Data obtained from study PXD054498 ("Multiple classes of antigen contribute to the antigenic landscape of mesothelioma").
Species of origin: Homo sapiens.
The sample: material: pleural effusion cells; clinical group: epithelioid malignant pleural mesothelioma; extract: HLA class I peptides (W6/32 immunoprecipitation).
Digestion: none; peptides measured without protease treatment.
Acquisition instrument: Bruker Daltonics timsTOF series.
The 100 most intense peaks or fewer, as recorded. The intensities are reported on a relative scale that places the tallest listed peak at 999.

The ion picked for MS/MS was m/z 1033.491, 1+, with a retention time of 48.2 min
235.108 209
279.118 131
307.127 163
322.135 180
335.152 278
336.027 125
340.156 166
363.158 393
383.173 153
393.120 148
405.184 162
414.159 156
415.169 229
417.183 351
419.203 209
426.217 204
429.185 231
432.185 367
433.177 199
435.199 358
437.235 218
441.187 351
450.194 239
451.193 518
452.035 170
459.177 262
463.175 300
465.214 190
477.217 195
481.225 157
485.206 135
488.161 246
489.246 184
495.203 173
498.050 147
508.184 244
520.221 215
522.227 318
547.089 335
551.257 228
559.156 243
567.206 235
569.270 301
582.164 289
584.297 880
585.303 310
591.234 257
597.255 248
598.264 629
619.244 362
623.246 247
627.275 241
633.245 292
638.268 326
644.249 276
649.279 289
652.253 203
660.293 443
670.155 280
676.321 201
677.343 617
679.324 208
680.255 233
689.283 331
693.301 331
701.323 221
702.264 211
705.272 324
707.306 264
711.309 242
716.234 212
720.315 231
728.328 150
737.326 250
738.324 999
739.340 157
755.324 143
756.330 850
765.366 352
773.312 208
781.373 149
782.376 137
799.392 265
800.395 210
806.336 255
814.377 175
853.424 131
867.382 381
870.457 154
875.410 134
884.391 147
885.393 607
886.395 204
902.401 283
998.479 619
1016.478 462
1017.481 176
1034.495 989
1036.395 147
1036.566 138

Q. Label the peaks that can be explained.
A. b2 (235.11); b3 (322.14); int SQF (363.16); b4-H2O (432.19); b4-NH3 (433.18); y4 (437.24); b4 (450.19); a5 (569.27); y5 (584.30); y5 iso1 (585.30); b5 (597.26); b7-H2O (737.33); b7-NH3 (738.32); b7-NH3 iso1 (739.34); b7 (755.32); y7-H2O (781.37); y7-H2O iso1 (782.38); y7 (799.39); y7 iso1 (800.40); y8-NH3 (853.42); y8 (870.46); b8-H2O (884.39); b8-NH3 (885.39); b8-NH3 iso1 (886.40); b8 (902.40); prec-NH3 (1016.48); prec-NH3 iso1 (1017.48)

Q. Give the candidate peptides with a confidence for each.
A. YASQFGTFL
Chance of being right: 0.99